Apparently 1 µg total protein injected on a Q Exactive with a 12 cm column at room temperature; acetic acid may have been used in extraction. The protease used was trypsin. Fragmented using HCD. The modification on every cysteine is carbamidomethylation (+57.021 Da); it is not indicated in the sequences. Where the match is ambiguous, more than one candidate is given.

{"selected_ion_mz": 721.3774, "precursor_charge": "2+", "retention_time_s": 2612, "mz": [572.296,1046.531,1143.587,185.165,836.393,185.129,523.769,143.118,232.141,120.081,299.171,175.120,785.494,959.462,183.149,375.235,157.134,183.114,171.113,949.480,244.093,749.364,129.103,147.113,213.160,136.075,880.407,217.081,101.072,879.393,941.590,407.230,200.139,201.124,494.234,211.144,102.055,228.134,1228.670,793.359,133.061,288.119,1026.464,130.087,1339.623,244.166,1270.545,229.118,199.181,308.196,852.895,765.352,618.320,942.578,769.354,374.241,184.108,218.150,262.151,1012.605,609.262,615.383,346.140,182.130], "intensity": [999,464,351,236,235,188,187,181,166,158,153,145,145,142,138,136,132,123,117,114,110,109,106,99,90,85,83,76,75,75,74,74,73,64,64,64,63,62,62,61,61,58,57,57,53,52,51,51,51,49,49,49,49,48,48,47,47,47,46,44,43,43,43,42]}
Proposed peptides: {"LANPPLSMQDISR": "99%"}
Modifications: none
Chemical formula: C61H104N18O20S
Monoisotopic mass: 1440.7395 Da
Precursor mass error: +0.5 ppm
Measured neutral mass: 1440.740 Da
Residues the ladder does not order: L1-A2, Q9-D10
Marked peaks: immonium Q = 101.072 | a2 = 157.134 | y1 = 175.120 | int LS-18 = 183.114 | int PL-28 = 183.149 | b2 = 185.129 | int LS = 201.124 | int PL = 211.144 | int DI = 229.118 | int QD = 244.093 | y2 = 262.151 | b3 = 299.171 | int PPL = 308.196 | y3 = 375.235 | y9^2 = 523.769 | y10^2 = 572.296 | y5 = 618.320 | y6 = 749.364 | y7 = 836.393 | y8 = 949.480 | y9 = 1046.531 | y10 = 1143.587